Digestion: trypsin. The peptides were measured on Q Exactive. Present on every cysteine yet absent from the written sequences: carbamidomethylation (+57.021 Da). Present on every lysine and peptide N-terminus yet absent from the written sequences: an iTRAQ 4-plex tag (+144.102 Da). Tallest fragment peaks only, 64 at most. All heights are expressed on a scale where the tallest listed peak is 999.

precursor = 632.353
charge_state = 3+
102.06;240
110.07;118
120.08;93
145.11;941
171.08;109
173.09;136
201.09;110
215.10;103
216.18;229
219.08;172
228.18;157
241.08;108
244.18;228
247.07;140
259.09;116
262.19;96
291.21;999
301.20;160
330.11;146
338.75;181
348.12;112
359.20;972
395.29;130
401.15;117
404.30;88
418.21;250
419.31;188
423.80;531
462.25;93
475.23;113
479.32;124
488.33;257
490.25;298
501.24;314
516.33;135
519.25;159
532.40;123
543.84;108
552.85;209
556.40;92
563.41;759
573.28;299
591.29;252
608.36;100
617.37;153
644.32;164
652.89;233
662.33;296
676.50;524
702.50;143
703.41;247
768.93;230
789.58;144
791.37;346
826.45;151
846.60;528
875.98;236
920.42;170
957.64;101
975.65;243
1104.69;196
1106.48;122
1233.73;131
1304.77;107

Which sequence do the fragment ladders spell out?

With m/z 632.353 and charge 3+, the precursor has a neutral mass of 1894.037 Da.

y series, reading in from the C-terminus, initial value water plus a proton (19.018):
y1 291.21: +272.19 = K(+144.10)
y2 563.41: +272.20 = K(+144.10)
y3 676.50: +113.09 = L/I
y4 789.58: +113.08 = L/I
y5 846.60: +57.02 = G
y6 975.65: +129.05 = E
y7 1104.69: +129.04 = E
y8 1233.73: +129.04 = E
y9 1304.77: +71.04 = A
End of the y ladder to MH+: 590.27 = a stretch that the mass alone does not identify

b series, read from the N-terminus, starting from a proton (1.007):
b1 244.18: +243.17 = V with the terminal +144.10
b2 359.20: +115.02 = a mass that would fit D
b3 490.25: +131.05 = M
b4 591.29: +101.04 = T
b5 662.33: +71.04 = A
b6 791.37: +129.04 = E
b7 920.42: +129.05 = E
b ion 1106.48: +186.06 = a gap that fits W, or A + D, or E + G (order open)

So far the sequence reads V<gap 115.02>MTAEEEGLLKK, with masses in place of the unread parts. I and L are not distinguished.

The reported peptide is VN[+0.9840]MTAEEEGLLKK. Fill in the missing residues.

115.02 = N[+0.9840] (calculated 115.027)
Whole peptide: calculated 1894.045 Da, measured 1894.037.

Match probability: 0.99
Ions assigned: y1 291.21 | b2 359.20 | tag ion 145.11 | y2 563.41 | y5(2+) 423.80 | y5 846.60 | y3 676.50 | b6 791.37 | b4-H2O 573.28 | b3 490.25 | b5 662.33 | y6(2+) 488.33 | b4 591.29 | y10(2+) 703.41 | y6 975.65 | imm. E 102.06 | y9(2+) 652.89 | y11(2+) 768.93 | a1 216.18 | b1 244.18 | y7(2+) 552.85 | y7 1104.69 | y3(2+) 338.75 | N[+0.9840]M-CO internal 219.08 | b7 920.42 | b5-H2O 644.32 | y8(2+) 617.37 | y12(2+) 826.45 | N[+0.9840]MT-H2O internal 330.11 | y4 789.58 | N[+0.9840]M internal 247.07 | TA internal 173.09 | y8 1233.73 | y4(2+) 395.29 | y6-H2O(2+) 479.32 | b9 1106.48 | EE internal 259.09 | N[+0.9840]MT internal 348.12 | AE internal 201.09 | EE-H2O internal 241.08 | y7-H2O(2+) 543.84 | y9 1304.77 | y6-H2O 957.64 | y8-H2O(2+) 608.36 | a3 462.25 | GLLK internal 556.40